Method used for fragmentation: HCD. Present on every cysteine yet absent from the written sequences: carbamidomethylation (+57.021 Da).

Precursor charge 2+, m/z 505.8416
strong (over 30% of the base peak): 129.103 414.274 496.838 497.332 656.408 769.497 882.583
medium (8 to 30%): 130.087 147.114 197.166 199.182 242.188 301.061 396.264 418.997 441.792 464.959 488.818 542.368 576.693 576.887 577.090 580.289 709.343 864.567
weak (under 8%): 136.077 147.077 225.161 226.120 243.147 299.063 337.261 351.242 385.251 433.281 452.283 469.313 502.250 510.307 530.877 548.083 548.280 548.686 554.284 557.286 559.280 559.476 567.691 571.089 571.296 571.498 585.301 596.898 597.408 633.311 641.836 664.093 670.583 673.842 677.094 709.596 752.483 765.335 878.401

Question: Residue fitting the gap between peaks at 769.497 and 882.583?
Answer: The observed gap, 113.086, agrees with the residue mass of leucine or isoleucine (L/I), 113.084.

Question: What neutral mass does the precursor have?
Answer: 1009.669 Da, found by subtracting 1.00728 from the m/z and multiplying the difference by 2.

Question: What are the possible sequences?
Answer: KLLNKPGLK
Est. probability: 0.99
Lower-ranked matches: none close

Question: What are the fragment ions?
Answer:
m/z 129.103: y1-18
m/z 130.087: y1-17
m/z 147.114: y1
m/z 225.161: b2-17
m/z 242.188: b2
m/z 243.147: internal-NK
m/z 337.261: b3-18
m/z 385.251: y7(2+)
m/z 396.264: y4-18
m/z 414.274: y4
m/z 433.281: y8-17(2+)
m/z 441.792: y8(2+)
m/z 452.283: b4-17
m/z 469.313: b4
m/z 496.838: precursor-18(2+)
m/z 497.332: precursor-17(2+)
m/z 542.368: y5
m/z 597.408: b5
m/z 656.408: y6
m/z 769.497: y7
m/z 864.567: b8
m/z 882.583: y8